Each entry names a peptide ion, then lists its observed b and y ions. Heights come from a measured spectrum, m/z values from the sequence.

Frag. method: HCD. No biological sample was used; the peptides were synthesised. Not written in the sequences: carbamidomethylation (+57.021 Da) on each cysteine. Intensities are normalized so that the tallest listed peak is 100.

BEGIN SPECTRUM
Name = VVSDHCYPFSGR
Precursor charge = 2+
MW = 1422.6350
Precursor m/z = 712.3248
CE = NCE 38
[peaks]
* 175.119 [31.3] y1
* 199.144 [19.6] b2
* 232.140 [5.7] y2
* 319.172 [15.8] y3
* 466.241 [4.8] y4
* 512.227 [27.8] y8 2+
* 538.262 [12.8] b5
* 563.294 [98.6] y5
* 613.256 [7.3] y10 2+
* 662.791 [5.0] y11 2+
* 698.293 [6.0] b6
* 726.357 [74.3] y6
* 886.388 [100.0] y7
* 1023.447 [44.4] y8
* 1138.474 [6.5] y9
* 1225.505 [30.8] y10
END SPECTRUM

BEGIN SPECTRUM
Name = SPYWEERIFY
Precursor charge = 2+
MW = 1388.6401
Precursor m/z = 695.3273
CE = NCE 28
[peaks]
* 182.081 [22.9] y1
* 185.092 [53.9] b2
* 329.150 [35.4] y2
* 348.155 [49.8] b3
* 442.234 [1.6] y3
* 474.714 [31.2] b7 2+
* 521.753 [4.4] y7 2+
* 531.256 [29.8] b8 2+
* 534.235 [14.9] b4
* 598.335 [13.2] y4
* 603.285 [11.5] y8 2+
* 604.790 [21.8] b9 2+
* 651.811 [51.1] y9 2+
* 663.277 [8.3] b5
* 727.377 [35.6] y5
* 792.320 [2.2] b6
* 856.420 [88.1] y6
* 948.421 [14.6] b7
* 1042.499 [100.0] y7
* 1061.505 [30.0] b8
* 1205.563 [56.8] y8
* 1208.573 [10.8] b9
* 1302.615 [2.0] y9
END SPECTRUM

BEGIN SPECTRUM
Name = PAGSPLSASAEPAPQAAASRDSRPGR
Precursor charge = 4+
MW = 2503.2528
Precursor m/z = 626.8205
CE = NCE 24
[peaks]
* 169.097 [9.8] b2
* 175.119 [2.7] y1
* 226.119 [8.1] b3
* 286.667 [38.1] y5 2+
* 313.151 [19.0] b4
* 456.908 [13.3] y13 3+
* 512.938 [55.7] y15 3+
* 523.287 [8.2] b6
* 555.952 [6.4] y16 3+
* 579.631 [5.0] y17 3+
* 608.642 [14.2] y18 3+
* 610.320 [3.6] b7
* 632.321 [9.9] y19 3+
* 636.332 [2.7] y12 2+
* 661.331 [14.0] y20 3+
* 681.357 [9.1] b8
* 684.858 [28.0] y13 2+
* 731.377 [54.0] y22 3+
* 760.388 [7.5] y23 3+
* 768.389 [11.5] b9
* 768.903 [100.0] y15 2+
* 779.395 [16.9] y24 3+
* 803.074 [8.9] y25 3+
* 833.424 [16.6] y16 2+
* 839.426 [8.9] b10
* 868.943 [12.5] y17 2+
* 912.459 [9.3] y18 2+
* 966.974 [12.2] b21 2+
* 968.468 [12.2] b11
END SPECTRUM

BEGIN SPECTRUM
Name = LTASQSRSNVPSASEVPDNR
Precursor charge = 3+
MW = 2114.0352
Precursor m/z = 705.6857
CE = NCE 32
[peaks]
* 175.119 [10.9] y1
* 215.139 [35.8] b2
* 251.124 [12.2] y4 2+
* 289.162 [77.6] y2
* 300.659 [2.3] y5 2+
* 373.208 [3.3] b4
* 404.189 [5.6] y3
* 416.220 [2.6] b8 2+
* 444.215 [2.5] y8 2+
* 473.241 [21.3] b9 2+
* 501.242 [100.0] y4
* 522.775 [13.8] b10 2+
* 536.257 [52.8] y10 2+
* 585.791 [2.6] y11 2+
* 600.310 [42.1] y5
* 729.353 [24.7] y6
* 744.400 [3.7] b7
* 764.379 [5.5] y14 2+
* 807.895 [14.3] y15 2+
* 816.385 [50.2] y7
* 831.432 [8.2] b8
* 871.924 [9.5] y16 2+
* 887.422 [28.1] y8
* 915.440 [26.0] y17 2+
* 945.475 [34.2] b9
* 950.959 [63.0] y18 2+
* 974.454 [35.5] y9
* 1001.483 [20.7] y19 2+
* 1044.543 [89.9] b10
* 1071.506 [85.9] y10
END SPECTRUM